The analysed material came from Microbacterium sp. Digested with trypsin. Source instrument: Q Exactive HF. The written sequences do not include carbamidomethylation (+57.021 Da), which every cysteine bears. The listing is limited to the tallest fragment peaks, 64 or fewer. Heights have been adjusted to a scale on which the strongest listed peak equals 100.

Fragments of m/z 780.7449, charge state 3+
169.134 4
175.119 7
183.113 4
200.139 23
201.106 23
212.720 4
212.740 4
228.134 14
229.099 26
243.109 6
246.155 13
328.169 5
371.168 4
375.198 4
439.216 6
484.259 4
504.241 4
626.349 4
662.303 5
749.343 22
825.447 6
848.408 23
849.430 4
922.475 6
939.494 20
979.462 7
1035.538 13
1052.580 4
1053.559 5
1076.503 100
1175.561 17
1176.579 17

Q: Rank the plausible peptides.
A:
1. QVLDLGAQNLIVPMVSSAEEAR - 99%

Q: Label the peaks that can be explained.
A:
y1	175.119
y2	246.155
y3	375.198
y4	504.241
y6	662.303
y7	749.343
y8	848.408
y9	979.462
y10	1076.503
y11	1175.561
b2	228.134
b6	626.349
b8	825.447
b9	939.494
b10	1052.580
y16-NH3²⁺	849.430
b4-NH3	439.216
b10-NH3	1035.538
a2	200.139
internal PM-CO	201.106
internal PM	229.099
internal QN	243.109
internal VPM	328.169
internal GAQN	371.168

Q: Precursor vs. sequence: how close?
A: Error -1.1 ppm vs. calculated m/z 780.7458.

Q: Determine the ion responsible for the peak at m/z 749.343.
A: Peak at m/z 749.343, assigned y7: the last 7 residues (SSAEEAR), charge 1+.

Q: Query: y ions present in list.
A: y1, y2, y3, y4, y6, y7, y8, y9, y10 and y11.